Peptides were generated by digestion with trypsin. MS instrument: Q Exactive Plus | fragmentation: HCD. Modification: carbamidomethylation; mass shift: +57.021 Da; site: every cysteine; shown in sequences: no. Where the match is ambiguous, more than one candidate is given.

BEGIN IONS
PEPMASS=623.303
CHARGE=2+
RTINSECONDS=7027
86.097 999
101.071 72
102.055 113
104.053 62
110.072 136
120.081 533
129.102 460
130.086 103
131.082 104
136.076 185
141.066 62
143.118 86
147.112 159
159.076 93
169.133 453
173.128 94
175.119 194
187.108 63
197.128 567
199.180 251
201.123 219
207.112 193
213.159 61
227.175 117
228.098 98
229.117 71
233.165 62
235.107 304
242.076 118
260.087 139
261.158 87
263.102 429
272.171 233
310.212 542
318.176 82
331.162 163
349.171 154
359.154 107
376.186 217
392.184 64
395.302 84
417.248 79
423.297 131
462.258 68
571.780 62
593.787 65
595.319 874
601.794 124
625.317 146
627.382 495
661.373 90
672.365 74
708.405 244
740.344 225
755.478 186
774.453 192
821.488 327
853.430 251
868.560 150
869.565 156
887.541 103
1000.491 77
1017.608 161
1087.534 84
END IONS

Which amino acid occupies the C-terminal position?
K, lysine.

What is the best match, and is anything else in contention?
* GTSFLDYLSDK: 0.99

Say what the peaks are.
86.097 imm(L/I), 120.081 imm(F), 129.102 y1-18, 130.086 y1-17, 131.082 a2, 136.076 imm(Y), 141.066 b2-18, 147.112 y1, 159.076 b2, 228.098 b3-18, 331.162 y3-18, 349.171 y3, 376.186 int. FLD, 462.258 y4, 625.317 y5, 740.344 y6, 853.430 y7, 1000.491 y8, 1087.534 y9
Probably mixed in: LIPVILPPEPR/2 at m/z 622.40, with 175.119 y1, 227.175 b2, 272.171 y2, 423.297 b4, 595.319 y5, 708.405 y6, 821.488 y7, 1017.608 y9